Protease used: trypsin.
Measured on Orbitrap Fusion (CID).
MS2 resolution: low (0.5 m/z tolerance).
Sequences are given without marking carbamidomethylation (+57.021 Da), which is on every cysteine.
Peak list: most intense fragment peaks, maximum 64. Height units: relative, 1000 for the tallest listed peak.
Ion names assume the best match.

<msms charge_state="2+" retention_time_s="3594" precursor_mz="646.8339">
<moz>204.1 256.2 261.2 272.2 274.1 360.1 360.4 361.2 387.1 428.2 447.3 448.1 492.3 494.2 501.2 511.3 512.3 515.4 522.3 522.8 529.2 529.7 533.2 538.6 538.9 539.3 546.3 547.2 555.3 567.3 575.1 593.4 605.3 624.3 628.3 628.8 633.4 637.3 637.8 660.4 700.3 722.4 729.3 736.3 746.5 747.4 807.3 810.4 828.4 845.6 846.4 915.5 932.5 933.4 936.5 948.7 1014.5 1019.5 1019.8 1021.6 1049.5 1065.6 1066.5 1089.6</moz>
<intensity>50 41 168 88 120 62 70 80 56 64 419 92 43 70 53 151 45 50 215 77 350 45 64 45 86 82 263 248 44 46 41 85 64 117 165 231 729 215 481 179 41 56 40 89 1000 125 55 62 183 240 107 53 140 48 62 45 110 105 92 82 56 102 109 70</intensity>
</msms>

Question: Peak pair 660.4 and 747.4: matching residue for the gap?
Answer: For a gap of 87.0, the match is serine (S), with residue mass 87.0.

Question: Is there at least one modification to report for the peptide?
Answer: Nope.

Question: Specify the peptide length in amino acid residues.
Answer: 14 residues long.

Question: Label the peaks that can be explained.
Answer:
204.1	y2 +GK
261.2	y3 +G
447.3	y5 +SV
546.3	y6 +V
633.4	y7 +S
746.5	y8 +L
845.6	y9 +V
932.5	y10 +S
1019.5	y11 +S
575.1	y12++ +E
274.1	b3 +SGE
361.2	b4 +S
660.4	b7 +SVL
747.4	b8 +S
1089.6	b12
256.2	b3-H2O
529.2	b6-H2O
828.4	b9-H2O
1014.5	b11-H2O
637.8	prec-H2O++

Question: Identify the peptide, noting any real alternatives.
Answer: SGESSVLSVSVGGK, firm